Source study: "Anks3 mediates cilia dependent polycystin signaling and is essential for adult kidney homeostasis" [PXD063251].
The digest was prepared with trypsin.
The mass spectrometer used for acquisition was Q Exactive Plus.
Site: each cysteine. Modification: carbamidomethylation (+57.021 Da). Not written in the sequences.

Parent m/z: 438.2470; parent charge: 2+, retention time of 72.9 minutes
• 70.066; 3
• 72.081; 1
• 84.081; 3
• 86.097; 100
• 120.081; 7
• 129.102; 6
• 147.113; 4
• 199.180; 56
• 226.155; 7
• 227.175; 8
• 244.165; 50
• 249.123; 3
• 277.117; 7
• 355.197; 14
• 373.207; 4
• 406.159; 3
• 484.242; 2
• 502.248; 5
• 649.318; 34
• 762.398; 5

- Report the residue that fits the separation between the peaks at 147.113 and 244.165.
  The observed gap, 97.052, agrees with the residue mass of proline (P), 97.053.

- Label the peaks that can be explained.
  147.113 [y1]; 244.165 [y2]; 373.207 [y3]; 502.248 [y4]; 649.318 [y5]; 762.398 [y6]; 227.175 [b2]; 129.102 [y1-H2O]; 226.155 [y2-H2O]; 355.197 [y3-H2O]; 484.242 [y4-H2O]; 199.180 [a2]; 249.123 [int(FE-CO)]; 277.117 [int(FE)]; 406.159 [int(FEE)]; 70.066 [imm. P]; 84.081 [imm. K-NH3]; 86.097 [imm. L/I]; 120.081 [imm. F]

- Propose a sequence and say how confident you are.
  LIFEEPK, 99%

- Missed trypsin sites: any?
  No, none.